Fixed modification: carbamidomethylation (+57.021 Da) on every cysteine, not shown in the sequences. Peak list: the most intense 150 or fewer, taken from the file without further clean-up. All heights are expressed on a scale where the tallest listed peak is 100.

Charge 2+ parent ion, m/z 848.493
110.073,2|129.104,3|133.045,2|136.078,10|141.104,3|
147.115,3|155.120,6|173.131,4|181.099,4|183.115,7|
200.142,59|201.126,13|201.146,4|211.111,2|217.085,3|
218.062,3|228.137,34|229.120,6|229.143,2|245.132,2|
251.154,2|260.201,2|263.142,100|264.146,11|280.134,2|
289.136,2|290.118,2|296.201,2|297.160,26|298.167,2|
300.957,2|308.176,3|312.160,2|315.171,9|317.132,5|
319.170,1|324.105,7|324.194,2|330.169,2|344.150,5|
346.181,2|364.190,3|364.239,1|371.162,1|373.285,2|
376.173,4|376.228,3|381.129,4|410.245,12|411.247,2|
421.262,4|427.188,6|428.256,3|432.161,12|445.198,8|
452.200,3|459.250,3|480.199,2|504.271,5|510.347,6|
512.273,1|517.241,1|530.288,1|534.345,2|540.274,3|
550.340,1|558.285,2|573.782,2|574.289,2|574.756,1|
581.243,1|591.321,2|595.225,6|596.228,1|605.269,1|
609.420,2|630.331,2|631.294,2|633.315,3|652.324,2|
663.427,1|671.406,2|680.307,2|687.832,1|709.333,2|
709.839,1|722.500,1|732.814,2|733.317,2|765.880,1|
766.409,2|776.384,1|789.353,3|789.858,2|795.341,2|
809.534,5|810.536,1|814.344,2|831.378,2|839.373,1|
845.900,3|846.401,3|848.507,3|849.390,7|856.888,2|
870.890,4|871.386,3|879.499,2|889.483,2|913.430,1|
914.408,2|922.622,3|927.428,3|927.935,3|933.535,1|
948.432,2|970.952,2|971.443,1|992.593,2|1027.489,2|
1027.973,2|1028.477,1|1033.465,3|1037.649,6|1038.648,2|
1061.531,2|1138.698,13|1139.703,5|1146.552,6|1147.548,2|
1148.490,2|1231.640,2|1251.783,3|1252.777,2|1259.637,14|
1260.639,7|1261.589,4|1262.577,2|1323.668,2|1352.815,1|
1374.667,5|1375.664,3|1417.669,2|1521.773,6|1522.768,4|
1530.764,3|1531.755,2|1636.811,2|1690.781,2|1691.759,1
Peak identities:
ion	m/z
y1	147.115
y2	260.201
y3	373.285
y4	510.347
y5	609.420
y6	722.500
y7	809.534
y8	922.622
y9	1037.649
y10	1138.698
y11	1251.783
b2	229.120
b3	344.150
b4	445.198
b5	558.285
y1-H2O	129.104
b2-H2O	211.111
b4-H2O	427.188
b5-H2O	540.274
a2	201.126
a5	530.288
imm(H)	110.073
y7 isotope	810.536
y9 isotope	1038.648
y10 isotope	1139.703
y11 isotope	1252.777
Leading candidate: DLDTLTDLSLVHLIK (prob. 99%)
Chemical formula: C76H130N18O25
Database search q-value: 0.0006
Source protein: Glutamate--tRNA ligase (gltX, A0A7Z8G574)
Position in protein: 335-349
Observed mass: 1694.971 Da
Cleavage: one end was not made by the enzyme
Order not shown by the fragments: D1-L2

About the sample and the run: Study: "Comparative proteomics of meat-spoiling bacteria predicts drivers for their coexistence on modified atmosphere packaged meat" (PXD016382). Recorded for this sample: material: bacterial cells; medium: meat simulation medium; time: exponential growth phase. Protease for the digest: trypsin. These are HCD spectra acquired on Q Exactive HF-X.